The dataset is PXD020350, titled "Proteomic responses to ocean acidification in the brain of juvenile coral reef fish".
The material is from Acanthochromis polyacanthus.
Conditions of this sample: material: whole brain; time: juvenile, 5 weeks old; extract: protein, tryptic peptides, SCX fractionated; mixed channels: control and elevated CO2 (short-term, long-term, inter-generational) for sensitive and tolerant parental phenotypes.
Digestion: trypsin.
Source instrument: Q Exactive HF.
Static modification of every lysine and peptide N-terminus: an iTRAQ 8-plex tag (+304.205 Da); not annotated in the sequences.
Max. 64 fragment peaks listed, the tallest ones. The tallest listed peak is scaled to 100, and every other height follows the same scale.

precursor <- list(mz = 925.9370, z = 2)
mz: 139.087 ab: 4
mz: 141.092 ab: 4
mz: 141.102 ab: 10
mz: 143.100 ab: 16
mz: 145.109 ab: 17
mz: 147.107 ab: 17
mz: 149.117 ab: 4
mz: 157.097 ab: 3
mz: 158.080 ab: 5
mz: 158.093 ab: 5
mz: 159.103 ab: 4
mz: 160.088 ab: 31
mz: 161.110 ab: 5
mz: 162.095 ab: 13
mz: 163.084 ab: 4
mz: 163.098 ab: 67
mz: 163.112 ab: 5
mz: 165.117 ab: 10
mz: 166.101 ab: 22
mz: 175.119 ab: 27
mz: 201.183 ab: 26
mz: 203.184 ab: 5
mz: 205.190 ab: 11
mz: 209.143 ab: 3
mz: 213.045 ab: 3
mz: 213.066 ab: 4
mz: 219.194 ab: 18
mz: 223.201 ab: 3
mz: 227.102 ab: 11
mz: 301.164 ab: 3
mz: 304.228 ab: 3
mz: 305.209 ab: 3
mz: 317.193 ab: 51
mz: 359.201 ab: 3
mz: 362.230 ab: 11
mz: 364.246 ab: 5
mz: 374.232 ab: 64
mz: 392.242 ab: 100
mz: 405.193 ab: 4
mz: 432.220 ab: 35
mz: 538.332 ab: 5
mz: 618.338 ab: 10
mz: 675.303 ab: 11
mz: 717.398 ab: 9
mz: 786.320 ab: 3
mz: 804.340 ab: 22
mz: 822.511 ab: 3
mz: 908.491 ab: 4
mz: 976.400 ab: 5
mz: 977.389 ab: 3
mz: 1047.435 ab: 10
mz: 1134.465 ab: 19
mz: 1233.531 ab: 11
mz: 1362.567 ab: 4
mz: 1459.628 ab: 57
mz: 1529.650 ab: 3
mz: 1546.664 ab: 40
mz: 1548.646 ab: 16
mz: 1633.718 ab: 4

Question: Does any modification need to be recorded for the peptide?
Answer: No, none to report.

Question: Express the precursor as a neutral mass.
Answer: 1849.859 Da. Working: subtract the proton mass 1.00728 from the m/z, then multiply by 2.

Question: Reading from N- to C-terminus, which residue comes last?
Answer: It is arginine (R).

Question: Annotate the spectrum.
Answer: 175.119 y1 +R; 317.193 y3 +AA; 432.220 y4 +D; 675.303 y6 +QD; 804.340 y7 +E; 976.400 y9 +GD; 1047.435 y10 +A; 1134.465 y11 +S; 1233.531 y12 +V; 1362.567 y13 +E; 1459.628 y14 +P; 392.242 b1 +S; 618.338 b3 +PE; 158.093 y1-17; 364.246 a1; 227.102 int(PE)

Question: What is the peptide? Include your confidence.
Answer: SPEVSAGDEQDDAAR
Match confidence: 99%